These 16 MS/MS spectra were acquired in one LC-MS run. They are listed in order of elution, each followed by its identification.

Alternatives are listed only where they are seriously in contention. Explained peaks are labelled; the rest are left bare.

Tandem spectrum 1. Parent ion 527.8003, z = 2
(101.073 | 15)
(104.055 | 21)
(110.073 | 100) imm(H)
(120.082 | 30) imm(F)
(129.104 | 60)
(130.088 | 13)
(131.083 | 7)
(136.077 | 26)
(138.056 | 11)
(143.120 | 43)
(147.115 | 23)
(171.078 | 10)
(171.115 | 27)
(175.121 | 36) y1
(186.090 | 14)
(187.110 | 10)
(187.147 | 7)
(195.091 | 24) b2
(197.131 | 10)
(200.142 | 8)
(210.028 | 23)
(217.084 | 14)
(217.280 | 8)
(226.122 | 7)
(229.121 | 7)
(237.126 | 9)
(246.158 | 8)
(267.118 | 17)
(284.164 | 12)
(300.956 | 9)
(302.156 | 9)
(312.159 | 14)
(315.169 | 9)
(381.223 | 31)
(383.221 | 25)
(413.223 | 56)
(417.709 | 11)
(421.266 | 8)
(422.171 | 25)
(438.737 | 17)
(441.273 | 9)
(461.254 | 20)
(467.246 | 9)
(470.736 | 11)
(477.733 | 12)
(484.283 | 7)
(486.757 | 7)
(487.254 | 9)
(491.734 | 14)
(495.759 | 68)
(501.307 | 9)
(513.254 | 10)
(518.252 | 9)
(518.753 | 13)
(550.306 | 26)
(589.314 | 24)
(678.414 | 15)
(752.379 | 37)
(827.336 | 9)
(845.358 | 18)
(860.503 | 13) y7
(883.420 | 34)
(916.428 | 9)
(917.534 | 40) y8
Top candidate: HGAEFLKPR
ID confidence: 0.90
Neutral mass: 1053.586 Da; Order not fixed by the main ion series: A3-P8

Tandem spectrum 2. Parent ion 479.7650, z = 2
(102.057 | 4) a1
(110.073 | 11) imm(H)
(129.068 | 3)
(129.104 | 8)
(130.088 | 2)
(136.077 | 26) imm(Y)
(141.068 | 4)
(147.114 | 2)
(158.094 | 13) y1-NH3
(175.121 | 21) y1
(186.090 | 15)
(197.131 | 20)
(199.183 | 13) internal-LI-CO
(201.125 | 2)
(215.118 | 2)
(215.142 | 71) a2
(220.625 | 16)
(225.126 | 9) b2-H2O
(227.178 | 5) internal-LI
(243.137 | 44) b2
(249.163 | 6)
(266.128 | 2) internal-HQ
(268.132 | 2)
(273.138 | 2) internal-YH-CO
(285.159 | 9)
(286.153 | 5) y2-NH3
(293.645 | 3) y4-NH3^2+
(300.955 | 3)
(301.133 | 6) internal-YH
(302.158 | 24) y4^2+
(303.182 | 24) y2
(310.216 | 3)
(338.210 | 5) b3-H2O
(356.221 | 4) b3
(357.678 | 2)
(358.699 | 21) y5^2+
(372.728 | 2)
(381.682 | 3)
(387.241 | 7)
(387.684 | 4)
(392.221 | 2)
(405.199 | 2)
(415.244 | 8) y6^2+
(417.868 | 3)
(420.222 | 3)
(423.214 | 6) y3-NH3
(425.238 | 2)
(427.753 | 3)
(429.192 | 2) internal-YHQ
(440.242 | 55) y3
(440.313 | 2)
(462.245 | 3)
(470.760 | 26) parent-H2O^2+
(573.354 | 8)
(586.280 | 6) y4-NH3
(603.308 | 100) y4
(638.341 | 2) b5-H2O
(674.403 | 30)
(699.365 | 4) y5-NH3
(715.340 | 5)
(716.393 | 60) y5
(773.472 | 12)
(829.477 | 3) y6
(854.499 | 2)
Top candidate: ELIYHQR
ID confidence: 0.99
Neutral mass: 957.515 Da; Order not fixed by the main ion series: none

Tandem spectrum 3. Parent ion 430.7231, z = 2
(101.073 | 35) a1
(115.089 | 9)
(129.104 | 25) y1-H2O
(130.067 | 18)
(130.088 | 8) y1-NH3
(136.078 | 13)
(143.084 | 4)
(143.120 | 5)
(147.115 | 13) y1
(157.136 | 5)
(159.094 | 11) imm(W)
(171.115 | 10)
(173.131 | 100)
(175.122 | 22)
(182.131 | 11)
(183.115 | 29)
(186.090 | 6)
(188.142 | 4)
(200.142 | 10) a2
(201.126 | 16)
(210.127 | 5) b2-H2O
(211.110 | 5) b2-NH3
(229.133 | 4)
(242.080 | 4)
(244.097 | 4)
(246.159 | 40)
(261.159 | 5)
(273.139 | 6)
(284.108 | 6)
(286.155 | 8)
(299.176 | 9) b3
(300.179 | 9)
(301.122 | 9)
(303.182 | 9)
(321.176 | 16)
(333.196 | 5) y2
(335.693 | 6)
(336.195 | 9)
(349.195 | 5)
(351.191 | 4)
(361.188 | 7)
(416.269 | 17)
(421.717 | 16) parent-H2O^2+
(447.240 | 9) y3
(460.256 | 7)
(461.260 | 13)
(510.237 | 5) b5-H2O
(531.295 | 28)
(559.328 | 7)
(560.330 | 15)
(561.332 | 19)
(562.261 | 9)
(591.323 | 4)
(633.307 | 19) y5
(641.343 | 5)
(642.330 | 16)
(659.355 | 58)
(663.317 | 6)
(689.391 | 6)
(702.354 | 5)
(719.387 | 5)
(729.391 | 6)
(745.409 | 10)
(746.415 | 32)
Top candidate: QVADNWK
ID confidence: 0.99
Neutral mass: 859.432 Da; Order not fixed by the main ion series: Q1-V2

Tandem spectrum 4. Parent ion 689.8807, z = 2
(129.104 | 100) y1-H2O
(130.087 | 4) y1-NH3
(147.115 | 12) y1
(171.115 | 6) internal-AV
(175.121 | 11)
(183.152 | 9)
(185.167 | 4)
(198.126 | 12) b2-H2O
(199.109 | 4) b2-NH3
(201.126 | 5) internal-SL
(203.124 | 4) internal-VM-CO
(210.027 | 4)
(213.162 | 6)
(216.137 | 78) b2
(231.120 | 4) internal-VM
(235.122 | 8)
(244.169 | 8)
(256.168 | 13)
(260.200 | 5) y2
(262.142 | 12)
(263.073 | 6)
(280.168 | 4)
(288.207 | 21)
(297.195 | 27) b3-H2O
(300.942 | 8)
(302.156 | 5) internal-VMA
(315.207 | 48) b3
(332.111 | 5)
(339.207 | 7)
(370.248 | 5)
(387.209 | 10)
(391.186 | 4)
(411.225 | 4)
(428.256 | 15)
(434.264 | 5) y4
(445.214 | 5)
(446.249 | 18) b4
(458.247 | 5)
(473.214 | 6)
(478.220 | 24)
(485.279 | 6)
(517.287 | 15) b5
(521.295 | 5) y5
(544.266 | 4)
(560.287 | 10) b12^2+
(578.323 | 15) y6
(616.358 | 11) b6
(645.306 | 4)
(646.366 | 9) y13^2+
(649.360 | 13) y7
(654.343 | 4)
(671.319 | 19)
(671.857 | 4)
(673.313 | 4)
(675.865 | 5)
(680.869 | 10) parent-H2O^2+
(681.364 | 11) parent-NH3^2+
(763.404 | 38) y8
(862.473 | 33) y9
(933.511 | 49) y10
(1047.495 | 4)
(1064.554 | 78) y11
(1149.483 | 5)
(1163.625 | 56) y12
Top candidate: SKVMAVNAGSSSLK
ID confidence: 0.99
Neutral mass: 1377.747 Da; Order not fixed by the main ion series: none

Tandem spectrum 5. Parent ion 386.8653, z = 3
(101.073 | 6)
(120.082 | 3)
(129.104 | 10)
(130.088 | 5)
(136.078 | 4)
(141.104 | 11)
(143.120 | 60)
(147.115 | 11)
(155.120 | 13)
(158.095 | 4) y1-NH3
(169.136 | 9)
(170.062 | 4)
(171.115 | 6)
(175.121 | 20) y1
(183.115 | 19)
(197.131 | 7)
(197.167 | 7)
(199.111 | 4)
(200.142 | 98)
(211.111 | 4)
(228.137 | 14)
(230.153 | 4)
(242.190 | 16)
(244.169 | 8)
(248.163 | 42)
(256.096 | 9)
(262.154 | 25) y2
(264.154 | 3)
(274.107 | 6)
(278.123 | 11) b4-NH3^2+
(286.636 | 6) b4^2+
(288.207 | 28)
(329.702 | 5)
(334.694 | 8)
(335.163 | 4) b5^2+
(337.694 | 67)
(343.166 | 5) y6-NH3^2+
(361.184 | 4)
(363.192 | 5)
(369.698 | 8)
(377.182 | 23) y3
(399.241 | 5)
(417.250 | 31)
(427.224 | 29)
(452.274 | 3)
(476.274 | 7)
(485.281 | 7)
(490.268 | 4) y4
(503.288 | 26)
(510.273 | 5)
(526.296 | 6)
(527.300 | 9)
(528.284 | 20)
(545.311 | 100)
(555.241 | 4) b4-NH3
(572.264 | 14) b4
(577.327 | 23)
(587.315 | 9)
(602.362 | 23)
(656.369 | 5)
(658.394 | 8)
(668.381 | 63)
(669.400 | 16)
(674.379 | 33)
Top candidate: WRNDPIDSR
ID confidence: 0.90
Neutral mass: 1157.574 Da; Order not fixed by the main ion series: W1-D4
Likely co-fragmented peptide: VPTLDTK/2 at m/z 387.23, with y1 147.12, b2 197.13, y2 248.16, y3 363.19, y4 476.27, b5 526.30, y5 577.33, y6 674.38

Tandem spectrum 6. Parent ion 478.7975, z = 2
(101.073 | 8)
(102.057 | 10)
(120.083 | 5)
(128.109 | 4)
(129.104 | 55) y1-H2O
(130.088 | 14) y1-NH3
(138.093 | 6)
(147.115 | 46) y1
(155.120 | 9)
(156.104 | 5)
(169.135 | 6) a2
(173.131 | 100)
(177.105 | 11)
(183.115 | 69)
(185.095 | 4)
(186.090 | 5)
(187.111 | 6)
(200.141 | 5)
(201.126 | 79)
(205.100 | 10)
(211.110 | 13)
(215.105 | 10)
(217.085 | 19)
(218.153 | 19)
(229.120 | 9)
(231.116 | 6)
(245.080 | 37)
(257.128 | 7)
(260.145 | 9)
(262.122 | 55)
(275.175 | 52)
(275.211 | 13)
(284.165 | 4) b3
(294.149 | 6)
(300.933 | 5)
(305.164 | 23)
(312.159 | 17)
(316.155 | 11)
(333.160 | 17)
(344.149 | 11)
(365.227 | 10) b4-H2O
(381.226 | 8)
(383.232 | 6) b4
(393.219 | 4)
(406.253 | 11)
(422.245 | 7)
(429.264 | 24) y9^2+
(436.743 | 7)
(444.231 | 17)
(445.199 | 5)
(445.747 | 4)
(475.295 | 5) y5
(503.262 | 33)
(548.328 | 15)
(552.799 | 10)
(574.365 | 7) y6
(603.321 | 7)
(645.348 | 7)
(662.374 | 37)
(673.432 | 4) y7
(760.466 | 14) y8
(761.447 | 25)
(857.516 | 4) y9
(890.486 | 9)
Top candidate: VPSVVIGASK
ID confidence: 0.85
Alternative assignments: other, probability 0.15
Neutral mass: 955.580 Da; Order not fixed by the main ion series: I6-S9
Likely co-fragmented peptide: EVTVDEVNAAMKK/3 at m/z 478.59, with b2 229.12, y2 275.21, y3 406.25, y5 548.33, y6 662.37, y7 761.45, y8 890.49

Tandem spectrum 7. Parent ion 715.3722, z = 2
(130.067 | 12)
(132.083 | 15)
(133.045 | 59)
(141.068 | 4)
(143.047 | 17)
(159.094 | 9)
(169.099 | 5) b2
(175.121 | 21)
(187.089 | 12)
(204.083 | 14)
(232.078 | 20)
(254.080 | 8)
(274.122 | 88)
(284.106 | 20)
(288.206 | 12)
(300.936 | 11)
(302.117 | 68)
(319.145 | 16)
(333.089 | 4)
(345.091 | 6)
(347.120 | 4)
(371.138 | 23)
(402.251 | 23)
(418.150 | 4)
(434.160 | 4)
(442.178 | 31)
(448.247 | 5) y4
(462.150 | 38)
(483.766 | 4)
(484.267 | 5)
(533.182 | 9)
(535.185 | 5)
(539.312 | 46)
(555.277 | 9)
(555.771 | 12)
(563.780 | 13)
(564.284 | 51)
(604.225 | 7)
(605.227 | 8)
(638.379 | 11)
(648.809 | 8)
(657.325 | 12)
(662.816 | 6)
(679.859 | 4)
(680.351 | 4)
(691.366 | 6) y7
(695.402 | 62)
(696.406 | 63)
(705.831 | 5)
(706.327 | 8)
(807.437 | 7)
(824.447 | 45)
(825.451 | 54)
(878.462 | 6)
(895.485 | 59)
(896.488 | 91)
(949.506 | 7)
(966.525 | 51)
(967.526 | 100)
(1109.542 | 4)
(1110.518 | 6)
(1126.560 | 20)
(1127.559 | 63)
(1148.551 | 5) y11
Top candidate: APLDNDIGVSEATK
ID confidence: 0.90
Neutral mass: 1428.730 Da; Order not fixed by the main ion series: A1-P2, D4-I7, G8-S10, E11-K14

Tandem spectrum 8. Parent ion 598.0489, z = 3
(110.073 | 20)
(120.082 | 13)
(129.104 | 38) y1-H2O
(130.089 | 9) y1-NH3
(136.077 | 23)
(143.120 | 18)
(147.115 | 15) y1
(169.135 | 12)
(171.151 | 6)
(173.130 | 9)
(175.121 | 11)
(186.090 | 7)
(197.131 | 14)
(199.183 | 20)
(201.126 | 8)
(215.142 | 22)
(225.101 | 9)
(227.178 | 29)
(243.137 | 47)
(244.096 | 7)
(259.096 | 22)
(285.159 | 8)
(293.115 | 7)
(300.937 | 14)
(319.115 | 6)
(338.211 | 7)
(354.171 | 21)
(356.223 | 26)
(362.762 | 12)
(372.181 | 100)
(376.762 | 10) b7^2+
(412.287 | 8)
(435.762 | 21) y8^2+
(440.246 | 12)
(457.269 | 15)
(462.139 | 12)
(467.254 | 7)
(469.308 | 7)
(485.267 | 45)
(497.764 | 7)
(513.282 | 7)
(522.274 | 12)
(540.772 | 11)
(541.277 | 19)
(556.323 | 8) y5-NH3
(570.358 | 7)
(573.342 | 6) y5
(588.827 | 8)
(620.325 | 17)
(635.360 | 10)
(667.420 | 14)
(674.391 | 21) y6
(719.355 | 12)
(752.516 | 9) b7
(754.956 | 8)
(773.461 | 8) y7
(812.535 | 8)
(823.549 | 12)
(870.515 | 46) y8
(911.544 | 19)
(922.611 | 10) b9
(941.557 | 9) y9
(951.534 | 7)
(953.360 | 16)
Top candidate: KSKLPVVVAPVTGQLQK
ID confidence: 0.90
Neutral mass: 1791.125 Da; Order not fixed by the main ion series: K1-V7, G13-Q16

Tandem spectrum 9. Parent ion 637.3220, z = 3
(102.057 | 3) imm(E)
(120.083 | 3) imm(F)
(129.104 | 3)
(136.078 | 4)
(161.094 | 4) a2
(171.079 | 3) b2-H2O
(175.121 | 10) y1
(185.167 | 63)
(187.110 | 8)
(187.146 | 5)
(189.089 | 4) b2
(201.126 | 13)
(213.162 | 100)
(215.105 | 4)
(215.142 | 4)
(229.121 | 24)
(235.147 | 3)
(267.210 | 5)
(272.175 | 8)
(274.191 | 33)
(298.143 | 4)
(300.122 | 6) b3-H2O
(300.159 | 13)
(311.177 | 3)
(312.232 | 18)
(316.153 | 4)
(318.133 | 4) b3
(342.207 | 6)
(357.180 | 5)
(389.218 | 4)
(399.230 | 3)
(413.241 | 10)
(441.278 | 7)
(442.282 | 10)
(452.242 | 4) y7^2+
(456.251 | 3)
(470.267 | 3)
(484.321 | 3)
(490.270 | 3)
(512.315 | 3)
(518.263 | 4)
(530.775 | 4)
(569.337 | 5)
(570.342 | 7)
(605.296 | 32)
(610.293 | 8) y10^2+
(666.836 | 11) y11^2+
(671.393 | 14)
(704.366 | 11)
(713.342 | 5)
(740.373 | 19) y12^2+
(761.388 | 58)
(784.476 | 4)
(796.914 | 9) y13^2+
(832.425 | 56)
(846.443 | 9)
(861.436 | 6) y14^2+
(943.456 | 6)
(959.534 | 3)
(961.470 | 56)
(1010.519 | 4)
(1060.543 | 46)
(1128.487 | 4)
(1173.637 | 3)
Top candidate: TSELFISNDQSELRDR
ID confidence: 0.90
Neutral mass: 1908.944 Da; Order not fixed by the main ion series: T1-S2, S7-D9, Q10-D15
Likely co-fragmented peptide: VLVEAGVSEDVR/2 at m/z 636.85, with b2 213.16, y2 274.19, b3 312.23, y3 389.22, b4 441.28, b5 512.32, y4 518.26, b6 569.34, y5 605.30, y6 704.37, y7 761.39, y8 832.43, y9 961.47, y10 1060.54

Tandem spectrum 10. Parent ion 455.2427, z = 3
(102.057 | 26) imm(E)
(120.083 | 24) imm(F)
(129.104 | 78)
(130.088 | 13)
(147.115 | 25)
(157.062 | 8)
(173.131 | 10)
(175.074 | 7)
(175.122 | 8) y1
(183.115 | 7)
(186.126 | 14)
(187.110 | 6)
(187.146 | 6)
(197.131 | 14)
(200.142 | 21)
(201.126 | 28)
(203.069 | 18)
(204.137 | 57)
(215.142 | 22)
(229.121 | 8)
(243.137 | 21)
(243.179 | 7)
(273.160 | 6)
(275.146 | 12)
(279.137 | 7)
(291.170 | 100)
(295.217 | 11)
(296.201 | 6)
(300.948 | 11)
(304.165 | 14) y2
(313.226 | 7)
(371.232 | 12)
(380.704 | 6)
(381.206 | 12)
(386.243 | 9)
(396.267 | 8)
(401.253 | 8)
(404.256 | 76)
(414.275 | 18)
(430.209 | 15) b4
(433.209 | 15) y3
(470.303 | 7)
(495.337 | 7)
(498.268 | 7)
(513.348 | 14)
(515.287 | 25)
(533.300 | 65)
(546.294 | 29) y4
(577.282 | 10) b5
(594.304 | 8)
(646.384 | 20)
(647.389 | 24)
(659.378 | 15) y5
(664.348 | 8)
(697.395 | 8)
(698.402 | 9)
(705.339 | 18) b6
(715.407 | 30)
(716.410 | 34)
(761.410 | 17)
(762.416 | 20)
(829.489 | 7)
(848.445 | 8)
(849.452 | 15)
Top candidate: GRTDFQILEER
ID confidence: 0.90
Neutral mass: 1362.706 Da; Order not fixed by the main ion series: G1-D4
Likely co-fragmented peptide: AKLTVSDLELSGK/3 at m/z 454.27, with y1 147.12, b2 200.14, y2 204.14, y3 291.17, b3 313.23, y4 404.26, b4 414.28, b5 513.35, y5 533.30, y6 646.38, b7 715.41, y7 761.41, y8 848.45

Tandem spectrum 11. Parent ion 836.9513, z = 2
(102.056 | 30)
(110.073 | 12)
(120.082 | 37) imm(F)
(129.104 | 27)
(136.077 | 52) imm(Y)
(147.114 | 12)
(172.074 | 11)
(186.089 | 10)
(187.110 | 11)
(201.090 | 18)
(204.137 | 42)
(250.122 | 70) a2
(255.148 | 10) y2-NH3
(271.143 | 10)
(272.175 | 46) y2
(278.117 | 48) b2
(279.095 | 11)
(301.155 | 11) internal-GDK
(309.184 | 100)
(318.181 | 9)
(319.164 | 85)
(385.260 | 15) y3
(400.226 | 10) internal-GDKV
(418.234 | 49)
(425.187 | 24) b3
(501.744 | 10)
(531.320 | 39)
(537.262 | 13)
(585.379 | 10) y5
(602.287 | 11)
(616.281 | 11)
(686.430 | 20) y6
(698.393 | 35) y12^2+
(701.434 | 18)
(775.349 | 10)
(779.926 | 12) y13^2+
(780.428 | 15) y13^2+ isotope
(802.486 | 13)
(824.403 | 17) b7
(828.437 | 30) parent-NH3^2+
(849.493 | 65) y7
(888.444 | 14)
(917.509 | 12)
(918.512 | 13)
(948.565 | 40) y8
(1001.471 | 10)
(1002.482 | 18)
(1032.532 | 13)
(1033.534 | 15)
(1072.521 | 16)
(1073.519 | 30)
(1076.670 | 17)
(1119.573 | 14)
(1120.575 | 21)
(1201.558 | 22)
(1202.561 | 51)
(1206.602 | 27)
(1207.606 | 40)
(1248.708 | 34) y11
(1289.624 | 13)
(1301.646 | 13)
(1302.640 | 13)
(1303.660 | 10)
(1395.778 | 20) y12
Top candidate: NYFGDKVYTTVIPR
ID confidence: 0.99
Neutral mass: 1671.888 Da; Order not fixed by the main ion series: G4-K6, T10-V11, P13-R14

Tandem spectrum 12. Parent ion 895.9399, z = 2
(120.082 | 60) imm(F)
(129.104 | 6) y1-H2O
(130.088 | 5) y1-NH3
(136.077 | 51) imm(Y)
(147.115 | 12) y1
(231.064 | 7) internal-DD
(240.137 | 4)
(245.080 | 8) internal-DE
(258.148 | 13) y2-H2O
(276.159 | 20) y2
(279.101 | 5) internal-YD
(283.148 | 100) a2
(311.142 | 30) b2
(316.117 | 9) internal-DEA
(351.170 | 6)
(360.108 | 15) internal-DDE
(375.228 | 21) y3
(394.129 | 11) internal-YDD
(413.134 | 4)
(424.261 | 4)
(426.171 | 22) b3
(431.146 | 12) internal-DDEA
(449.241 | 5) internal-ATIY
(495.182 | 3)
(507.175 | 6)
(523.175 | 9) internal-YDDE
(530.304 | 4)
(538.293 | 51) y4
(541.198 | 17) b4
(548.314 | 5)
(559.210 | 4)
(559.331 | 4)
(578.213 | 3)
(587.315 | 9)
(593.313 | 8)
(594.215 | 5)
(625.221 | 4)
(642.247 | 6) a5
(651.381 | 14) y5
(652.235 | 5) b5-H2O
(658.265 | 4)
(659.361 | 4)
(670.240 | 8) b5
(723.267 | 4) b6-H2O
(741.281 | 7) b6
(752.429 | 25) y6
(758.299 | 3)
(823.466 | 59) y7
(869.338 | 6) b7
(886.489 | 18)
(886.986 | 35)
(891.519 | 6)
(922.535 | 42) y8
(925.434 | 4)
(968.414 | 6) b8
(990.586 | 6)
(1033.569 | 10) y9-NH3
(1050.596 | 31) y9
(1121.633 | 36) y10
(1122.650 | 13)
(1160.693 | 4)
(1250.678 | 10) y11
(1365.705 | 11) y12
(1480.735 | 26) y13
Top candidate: FYDDEAQVATIYVEK
ID confidence: 0.99
Neutral mass: 1789.865 Da; Order not fixed by the main ion series: F1-Y2

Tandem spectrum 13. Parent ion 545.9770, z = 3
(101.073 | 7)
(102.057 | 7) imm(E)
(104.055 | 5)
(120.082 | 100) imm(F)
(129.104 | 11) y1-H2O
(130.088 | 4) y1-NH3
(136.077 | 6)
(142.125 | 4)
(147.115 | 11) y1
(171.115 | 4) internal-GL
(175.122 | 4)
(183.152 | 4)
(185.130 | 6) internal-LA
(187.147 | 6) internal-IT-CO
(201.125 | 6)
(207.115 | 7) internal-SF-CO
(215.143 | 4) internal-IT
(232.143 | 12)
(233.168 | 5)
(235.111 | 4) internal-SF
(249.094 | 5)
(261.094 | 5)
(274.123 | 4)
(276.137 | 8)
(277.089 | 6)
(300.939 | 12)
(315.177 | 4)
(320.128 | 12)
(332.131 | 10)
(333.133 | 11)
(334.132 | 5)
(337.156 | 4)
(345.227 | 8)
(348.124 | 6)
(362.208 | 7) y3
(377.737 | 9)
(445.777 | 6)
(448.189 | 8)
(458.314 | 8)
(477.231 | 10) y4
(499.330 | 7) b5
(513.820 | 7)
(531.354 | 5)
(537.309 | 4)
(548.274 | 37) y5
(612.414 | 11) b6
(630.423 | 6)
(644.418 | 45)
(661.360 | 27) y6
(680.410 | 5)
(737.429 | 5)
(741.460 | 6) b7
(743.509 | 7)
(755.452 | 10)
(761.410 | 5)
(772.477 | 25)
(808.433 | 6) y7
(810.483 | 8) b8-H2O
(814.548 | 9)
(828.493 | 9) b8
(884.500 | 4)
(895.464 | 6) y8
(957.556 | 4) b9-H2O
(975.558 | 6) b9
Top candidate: KVITGLESFLADNTK
ID confidence: 0.99
Neutral mass: 1634.909 Da; Order not fixed by the main ion series: K1-G5, N13-T14
Likely co-fragmented peptide: DGFQVSLIGR/2 at m/z 546.30, with y1 175.12, y2 232.14, b3 320.13, y3 345.23, b4 448.19, y4 458.31, y6 644.42, y7 772.48

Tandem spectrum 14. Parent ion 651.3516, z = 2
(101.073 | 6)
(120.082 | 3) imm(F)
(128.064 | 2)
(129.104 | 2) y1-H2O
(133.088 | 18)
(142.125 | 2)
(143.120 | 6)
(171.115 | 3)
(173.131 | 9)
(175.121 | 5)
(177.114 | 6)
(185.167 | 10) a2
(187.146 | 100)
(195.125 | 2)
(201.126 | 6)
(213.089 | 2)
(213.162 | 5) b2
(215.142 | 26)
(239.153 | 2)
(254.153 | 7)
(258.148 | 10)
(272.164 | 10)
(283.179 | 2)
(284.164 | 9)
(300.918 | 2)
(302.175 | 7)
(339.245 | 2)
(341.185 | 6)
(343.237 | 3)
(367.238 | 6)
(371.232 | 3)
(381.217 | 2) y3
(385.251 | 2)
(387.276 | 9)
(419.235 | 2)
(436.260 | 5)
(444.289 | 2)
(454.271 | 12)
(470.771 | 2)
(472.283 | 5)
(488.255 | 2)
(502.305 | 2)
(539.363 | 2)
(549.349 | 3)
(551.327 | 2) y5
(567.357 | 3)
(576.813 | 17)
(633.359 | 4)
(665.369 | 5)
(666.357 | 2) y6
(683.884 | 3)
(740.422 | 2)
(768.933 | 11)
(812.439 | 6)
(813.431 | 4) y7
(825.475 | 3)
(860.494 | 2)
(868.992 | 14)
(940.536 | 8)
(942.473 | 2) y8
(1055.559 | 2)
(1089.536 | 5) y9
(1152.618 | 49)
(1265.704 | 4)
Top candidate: LVFEFDGISFK
ID confidence: 0.90
Neutral mass: 1300.689 Da; Order not fixed by the main ion series: L1-V2, G7-I8, S9-K11

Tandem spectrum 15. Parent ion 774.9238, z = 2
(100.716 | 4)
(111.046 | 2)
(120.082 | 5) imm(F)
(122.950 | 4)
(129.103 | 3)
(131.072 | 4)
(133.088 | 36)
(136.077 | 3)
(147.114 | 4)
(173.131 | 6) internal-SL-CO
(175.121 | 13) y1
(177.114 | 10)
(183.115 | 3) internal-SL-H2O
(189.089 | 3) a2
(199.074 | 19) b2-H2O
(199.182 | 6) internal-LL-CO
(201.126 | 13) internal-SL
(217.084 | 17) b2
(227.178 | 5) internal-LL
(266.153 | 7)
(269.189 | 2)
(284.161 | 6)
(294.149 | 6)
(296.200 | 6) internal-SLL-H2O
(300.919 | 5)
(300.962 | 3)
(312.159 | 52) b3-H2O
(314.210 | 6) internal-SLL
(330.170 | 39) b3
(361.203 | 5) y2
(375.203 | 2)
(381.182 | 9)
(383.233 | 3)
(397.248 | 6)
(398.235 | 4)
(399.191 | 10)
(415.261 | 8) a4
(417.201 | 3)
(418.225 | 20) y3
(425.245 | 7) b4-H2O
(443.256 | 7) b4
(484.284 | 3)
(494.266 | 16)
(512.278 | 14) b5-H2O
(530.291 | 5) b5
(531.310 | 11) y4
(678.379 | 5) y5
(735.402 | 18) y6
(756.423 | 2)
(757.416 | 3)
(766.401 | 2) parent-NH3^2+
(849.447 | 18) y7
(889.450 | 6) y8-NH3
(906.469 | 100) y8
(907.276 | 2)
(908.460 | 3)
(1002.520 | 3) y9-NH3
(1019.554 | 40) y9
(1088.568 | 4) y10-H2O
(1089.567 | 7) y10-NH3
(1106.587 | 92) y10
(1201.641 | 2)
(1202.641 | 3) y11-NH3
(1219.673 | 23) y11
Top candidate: ESLLSLGNGFLGWR
ID confidence: 0.99
Neutral mass: 1547.833 Da; Order not fixed by the main ion series: E1-S2

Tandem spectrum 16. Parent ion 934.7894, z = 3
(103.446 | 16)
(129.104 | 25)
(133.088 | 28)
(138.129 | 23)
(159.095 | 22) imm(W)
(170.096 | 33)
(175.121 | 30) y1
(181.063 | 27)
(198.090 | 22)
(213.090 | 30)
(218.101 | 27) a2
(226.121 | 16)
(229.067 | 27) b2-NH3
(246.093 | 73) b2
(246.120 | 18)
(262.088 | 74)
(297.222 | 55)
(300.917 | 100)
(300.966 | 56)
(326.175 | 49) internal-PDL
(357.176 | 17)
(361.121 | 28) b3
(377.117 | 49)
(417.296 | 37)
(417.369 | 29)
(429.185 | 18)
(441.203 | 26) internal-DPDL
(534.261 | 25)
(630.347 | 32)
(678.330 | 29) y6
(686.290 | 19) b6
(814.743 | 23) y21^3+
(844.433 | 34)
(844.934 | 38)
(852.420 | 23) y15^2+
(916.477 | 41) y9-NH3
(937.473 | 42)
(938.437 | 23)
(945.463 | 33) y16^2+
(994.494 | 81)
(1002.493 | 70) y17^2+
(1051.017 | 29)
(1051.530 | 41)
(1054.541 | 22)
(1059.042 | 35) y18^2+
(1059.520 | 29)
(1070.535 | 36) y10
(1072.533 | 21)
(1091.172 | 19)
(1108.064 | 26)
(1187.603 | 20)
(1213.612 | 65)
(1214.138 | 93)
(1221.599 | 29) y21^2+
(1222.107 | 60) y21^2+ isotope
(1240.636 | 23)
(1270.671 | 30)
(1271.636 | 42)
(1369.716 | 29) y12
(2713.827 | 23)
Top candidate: NMDPDLINWGNYIWHGVVGAEM(+15.99)VR
ID confidence: 0.90
Neutral mass: 2801.346 Da; Order not fixed by the main ion series: N1-M2, P4-L6, G10-Y12, I13-W14, H15-V18, G19-V23

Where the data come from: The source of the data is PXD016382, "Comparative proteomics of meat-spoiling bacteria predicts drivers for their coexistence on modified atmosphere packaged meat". Experimental condition: material: bacterial cells; medium: meat simulation medium; time: exponential growth phase. The peptides come from proteins digested with trypsin. Fragmentation was carried out by HCD, with Q Exactive HF-X as the instrument.